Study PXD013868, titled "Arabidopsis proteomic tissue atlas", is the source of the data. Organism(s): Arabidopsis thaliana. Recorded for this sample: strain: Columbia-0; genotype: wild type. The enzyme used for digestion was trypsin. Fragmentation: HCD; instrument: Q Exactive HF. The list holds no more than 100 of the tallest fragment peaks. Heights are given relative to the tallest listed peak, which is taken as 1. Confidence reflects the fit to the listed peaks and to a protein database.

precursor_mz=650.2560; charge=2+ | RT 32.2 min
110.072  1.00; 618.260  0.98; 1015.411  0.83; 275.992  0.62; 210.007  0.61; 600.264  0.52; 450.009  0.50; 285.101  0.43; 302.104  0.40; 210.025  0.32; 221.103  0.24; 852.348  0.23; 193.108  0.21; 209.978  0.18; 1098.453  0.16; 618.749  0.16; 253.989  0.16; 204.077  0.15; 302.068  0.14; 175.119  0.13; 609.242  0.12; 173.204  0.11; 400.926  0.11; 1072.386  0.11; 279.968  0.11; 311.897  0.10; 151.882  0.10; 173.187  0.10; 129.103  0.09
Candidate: HM[+15.9949]YHDMYMR - 99%
Chemical formula: C55H78N16O15S3 | Intensity explained: 51% | Bonds covered: 4 of 8 | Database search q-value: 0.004 | Order not shown by the fragments: H1-M2, H4-D5, M6-M8
Interpreted peaks: 175.119: y1 +R, 600.264: y4 +MYM, 852.348: y6 +HD, 1015.411: y7 +Y, 285.101: b2 +HM[+15.9949], 1098.453: y8-CH4SO, 221.103: b2-CH4SO, 618.260: parent-CH4SO^2, 110.072: H immonium